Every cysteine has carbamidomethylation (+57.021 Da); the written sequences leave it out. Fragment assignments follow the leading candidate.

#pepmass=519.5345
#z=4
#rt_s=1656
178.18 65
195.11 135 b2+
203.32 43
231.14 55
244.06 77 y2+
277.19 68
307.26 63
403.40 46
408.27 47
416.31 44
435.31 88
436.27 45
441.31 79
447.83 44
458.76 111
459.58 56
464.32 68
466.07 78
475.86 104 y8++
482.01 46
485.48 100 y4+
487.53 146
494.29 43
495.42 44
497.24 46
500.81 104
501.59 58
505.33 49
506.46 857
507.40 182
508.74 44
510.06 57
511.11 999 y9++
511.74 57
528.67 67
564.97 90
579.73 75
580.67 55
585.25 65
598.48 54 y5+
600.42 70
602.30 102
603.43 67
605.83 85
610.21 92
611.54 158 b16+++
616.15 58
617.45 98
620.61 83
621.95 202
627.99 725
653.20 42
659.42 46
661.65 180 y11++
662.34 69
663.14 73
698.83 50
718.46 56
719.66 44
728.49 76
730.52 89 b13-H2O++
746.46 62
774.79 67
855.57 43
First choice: GHGIYLIYHAQHSILQPK
How sure: 99%
Alternative assignments: none in contention
Monoisotopic mass: 2074.1112 Da | Precursor mass error: -1.1 ppm | Matched intensity: 26% | From protein: Uncharacterized protein (Tb05.1P6.850, Q57ZP1) | Position in protein: 217-234 | Protein's organism: Trypanosoma brucei | Neutral mass: 2074.109 Da

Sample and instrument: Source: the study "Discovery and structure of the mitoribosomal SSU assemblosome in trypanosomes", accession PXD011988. The sample derives from Trypanosoma brucei brucei TREU927. The sample: strain: TREU927; material: affinity-purified mitoribosomal small subunit assembly intermediate. The protease used was trypsin. MS instrument: LTQ Orbitrap Elite. Fragments were measured at unit resolution, so match them within 0.5 m/z.